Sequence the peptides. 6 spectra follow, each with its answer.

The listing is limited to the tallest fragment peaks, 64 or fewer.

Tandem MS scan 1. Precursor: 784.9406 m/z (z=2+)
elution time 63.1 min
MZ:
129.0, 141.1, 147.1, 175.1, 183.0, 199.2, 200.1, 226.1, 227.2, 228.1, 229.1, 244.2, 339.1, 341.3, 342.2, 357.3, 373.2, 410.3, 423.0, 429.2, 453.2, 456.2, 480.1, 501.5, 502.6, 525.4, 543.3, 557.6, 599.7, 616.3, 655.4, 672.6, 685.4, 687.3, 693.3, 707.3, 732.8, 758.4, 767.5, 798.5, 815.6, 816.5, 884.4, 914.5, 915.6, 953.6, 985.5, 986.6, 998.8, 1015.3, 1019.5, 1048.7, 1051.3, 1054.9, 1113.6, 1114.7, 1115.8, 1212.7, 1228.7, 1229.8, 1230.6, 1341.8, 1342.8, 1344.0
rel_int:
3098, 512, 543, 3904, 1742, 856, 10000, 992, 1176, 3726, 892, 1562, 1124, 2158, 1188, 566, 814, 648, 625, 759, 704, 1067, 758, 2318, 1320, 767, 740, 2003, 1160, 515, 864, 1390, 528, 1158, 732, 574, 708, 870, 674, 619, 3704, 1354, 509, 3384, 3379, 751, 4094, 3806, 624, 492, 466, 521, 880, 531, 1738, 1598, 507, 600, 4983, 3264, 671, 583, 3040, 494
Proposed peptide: NILDKAVQADQVVR
How sure: very strong
Bond coverage: 11 of 13; Organism: Danio rerio; Observed mass: 1567.867 Da; Stretches of unproven order: N1-I2
Fragment annotation:
175.1 → y(1)
200.1 → a(2)
228.1 → b(2)
341.3 → b(3)
373.2 → y(3)
456.2 → b(4)
501.5 → y(4)
557.6 → y(10)^2+
616.3 → y(5)
655.4 → b(6)
687.3 → y(6)
798.5 → y(7)-NH3
815.6 → y(7)
816.5 → y(7) isotope
914.5 → y(8)
953.6 → b(9)
985.5 → y(9)
1113.6 → y(10)
1228.7 → y(11)
1229.8 → y(11) isotope
1341.8 → y(12)

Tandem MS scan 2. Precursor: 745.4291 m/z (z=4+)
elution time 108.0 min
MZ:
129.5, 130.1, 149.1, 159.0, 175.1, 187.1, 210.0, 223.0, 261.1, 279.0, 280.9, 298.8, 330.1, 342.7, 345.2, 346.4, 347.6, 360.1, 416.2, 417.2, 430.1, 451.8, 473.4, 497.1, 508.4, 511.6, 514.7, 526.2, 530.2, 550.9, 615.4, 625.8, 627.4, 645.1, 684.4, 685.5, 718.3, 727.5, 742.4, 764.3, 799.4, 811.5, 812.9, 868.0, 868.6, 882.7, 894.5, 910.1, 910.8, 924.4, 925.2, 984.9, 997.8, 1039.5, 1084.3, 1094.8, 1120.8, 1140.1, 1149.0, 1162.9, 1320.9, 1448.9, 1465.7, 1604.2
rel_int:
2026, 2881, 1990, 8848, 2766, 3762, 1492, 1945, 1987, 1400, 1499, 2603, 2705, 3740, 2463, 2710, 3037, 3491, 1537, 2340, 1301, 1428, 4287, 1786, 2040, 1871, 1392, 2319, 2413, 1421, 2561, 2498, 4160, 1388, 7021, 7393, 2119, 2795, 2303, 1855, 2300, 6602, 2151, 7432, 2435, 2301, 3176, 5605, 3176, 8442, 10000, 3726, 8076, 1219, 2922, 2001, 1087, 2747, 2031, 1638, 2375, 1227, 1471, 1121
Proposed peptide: EGLLLLSRPDRVTIGLLFWDGPGKGLR
How sure: very strong
Bond coverage: 13 of 26; Organism: Bos taurus; Observed mass: 2977.687 Da; Stretches of unproven order: E1-G2, L6-R11, V12-L16, G25-L26
Fragment annotation:
159.0 → imm. W
175.1 → y(1)
187.1 → b(2)
342.7 → y(7)^2+
345.2 → y(3)
473.4 → y(4)
526.2 → b(5)
530.2 → y(5)
625.8 → b(11)^2+
627.4 → y(6)
684.4 → y(7)
727.5 → b(19)^3+
799.4 → y(8)
868.0 → b(16)^2+
924.4 → b(17)^2+
997.8 → b(18)^2+

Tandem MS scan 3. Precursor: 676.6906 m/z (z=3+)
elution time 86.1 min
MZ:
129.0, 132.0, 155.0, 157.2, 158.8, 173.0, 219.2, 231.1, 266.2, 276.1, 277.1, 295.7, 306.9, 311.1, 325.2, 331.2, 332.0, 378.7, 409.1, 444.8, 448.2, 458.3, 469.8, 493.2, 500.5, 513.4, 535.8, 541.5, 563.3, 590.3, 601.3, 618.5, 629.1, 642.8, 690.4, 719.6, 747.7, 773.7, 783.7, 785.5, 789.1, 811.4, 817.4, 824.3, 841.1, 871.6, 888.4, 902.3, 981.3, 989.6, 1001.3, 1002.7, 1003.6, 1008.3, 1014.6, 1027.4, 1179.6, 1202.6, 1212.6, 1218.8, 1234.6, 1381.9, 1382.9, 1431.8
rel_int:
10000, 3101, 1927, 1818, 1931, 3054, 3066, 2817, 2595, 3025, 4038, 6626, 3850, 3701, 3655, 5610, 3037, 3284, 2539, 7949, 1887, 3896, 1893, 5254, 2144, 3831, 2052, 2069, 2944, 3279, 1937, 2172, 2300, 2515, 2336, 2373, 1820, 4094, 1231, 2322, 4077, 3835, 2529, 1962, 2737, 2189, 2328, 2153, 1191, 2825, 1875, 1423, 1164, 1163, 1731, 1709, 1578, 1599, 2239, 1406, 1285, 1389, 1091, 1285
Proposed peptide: KHINPVQALSEFKAMDSI
How sure: very strong
Bond coverage: 9 of 17; Organism: Danio rerio; Observed mass: 2027.050 Da; Stretches of unproven order: K1-H2, I3-N4, V6-Q7, S10-E11, F12-D16
Fragment annotation:
132.0 → y(1)
219.2 → y(2)
266.2 → b(2)
295.7 → b(5)^2+
409.1 → b(7)^2+
444.8 → b(8)^2+
493.2 → b(4)
535.8 → b(10)-H2O^2+
590.3 → b(5)
773.7 → b(14)-H2O^2+
811.4 → y(7)
817.4 → b(7)
888.4 → b(8)
1027.4 → y(9)

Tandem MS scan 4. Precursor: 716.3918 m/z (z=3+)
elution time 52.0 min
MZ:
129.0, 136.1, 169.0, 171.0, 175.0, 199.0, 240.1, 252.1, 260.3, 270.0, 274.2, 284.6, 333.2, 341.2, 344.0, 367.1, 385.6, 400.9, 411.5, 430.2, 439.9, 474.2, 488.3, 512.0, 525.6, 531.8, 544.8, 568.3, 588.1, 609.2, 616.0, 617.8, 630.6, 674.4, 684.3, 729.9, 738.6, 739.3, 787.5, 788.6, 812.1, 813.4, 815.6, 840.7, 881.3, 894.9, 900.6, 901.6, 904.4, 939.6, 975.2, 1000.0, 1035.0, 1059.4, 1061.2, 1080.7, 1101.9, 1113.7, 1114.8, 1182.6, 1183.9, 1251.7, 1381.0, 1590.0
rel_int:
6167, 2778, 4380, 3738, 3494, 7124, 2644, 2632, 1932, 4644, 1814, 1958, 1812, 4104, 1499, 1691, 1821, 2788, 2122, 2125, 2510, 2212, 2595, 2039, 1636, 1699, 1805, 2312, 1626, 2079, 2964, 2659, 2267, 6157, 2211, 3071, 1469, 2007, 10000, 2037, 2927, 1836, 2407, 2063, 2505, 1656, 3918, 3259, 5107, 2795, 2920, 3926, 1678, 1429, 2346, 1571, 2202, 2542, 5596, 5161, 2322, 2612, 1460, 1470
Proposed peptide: TPAAAGGLKEHDVIISINGQR
How sure: very strong
Bond coverage: 11 of 20; Organism: Danio rerio; Observed mass: 2146.154 Da; Stretches of unproven order: T1-P2, A5-K9, D12-V13, S16-I17, N18-Q20
Fragment annotation:
175.0 → y(1)
199.0 → b(2)
252.1 → b(3)-H2O
270.0 → b(3)
341.2 → b(4)
439.9 → b(10)-H2O^2+
474.2 → y(4)
674.4 → y(6)
787.5 → y(7)
788.6 → y(7) isotope
894.9 → b(18)^2+ or y(17)-H2O^2+
900.6 → y(8)
904.4 → y(17)^2+
939.6 → y(18)^2+
975.2 → y(19)^2+
1114.8 → y(10)
1251.7 → y(11)
1381.0 → y(12)

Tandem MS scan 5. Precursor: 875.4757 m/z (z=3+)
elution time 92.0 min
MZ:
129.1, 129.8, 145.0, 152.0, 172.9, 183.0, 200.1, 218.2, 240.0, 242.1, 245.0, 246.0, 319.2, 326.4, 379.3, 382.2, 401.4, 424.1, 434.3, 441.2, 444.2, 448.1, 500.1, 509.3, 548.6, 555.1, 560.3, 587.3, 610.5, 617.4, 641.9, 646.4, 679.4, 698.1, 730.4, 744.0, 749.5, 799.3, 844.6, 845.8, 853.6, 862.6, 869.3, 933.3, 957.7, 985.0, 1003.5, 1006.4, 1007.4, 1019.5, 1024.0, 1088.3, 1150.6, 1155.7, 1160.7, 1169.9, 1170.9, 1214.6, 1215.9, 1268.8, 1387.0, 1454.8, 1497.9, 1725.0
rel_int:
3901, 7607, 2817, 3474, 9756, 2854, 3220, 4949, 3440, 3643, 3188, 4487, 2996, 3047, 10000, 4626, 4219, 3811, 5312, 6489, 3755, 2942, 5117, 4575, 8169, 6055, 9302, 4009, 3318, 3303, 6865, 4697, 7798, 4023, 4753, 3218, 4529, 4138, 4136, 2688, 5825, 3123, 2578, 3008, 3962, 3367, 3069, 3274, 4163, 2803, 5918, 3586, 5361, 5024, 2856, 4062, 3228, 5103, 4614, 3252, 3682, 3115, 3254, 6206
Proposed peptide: LGAASLGSEDPETQVVLINAVKDVAK
How sure: strong
Bond coverage: 11 of 25; Organism: Danio rerio; Observed mass: 2623.405 Da; Stretches of unproven order: L1-A3, A4-S8, E9-D10, P11-E12, T13-Q14, V16-L17, A20-V21, K22-V24, A25-K26
Fragment annotation:
129.1 → y(1)-H2O
200.1 → y(2)-H2O
218.2 → y(2)
242.1 → b(3)
560.3 → y(5)
730.4 → y(7)
749.5 → y(14)^2+
844.6 → y(8)
862.6 → y(16)^2+
869.3 → p-H2O^3+
957.7 → y(9)
985.0 → y(18)^2+
1019.5 → y(19)-NH3^2+ or y(19)-H2O^2+
1024.0 → b(21)-H2O^2+
1169.9 → y(11)
1170.9 → y(11) isotope
1268.8 → y(12)
1497.9 → y(14)

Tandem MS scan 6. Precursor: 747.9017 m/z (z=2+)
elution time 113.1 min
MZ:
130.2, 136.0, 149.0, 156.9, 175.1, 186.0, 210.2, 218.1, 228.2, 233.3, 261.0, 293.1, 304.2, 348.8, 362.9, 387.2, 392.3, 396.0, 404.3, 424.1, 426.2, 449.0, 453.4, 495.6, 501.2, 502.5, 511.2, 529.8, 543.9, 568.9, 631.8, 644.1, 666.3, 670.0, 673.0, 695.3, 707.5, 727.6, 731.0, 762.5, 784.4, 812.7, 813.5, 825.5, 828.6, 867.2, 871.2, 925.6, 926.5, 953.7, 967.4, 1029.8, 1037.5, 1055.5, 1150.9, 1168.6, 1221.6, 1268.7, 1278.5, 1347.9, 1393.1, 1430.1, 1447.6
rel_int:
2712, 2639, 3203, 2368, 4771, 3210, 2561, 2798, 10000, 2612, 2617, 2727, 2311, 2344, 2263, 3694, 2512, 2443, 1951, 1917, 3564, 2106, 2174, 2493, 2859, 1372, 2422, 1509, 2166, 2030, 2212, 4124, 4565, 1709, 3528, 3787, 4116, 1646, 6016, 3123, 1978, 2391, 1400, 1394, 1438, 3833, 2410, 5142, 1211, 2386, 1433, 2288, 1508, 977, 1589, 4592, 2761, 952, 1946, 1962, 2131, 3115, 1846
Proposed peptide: INVNEIFYDLVR
How sure: strong
Bond coverage: 6 of 11; Observed mass: 1493.789 Da; Stretches of unproven order: I1-N2, N4-E5, I6-D9
Fragment annotation:
136.0 → imm. Y
175.1 → y(1)
210.2 → b(2)-H2O
228.2 → b(2)
387.2 → y(3)
666.3 → b(6)-NH3
925.6 → y(7)
926.5 → y(7) isotope
1037.5 → y(8)-NH3
1168.6 → y(9)
1221.6 → b(10)

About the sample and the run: Sampled organism(s): Danio rerio. Proteins were cut into peptides with trypsin. Spectra from LTQ Orbitrap, fragmentation method HCD. MS2 resolution: low (0.5 m/z tolerance).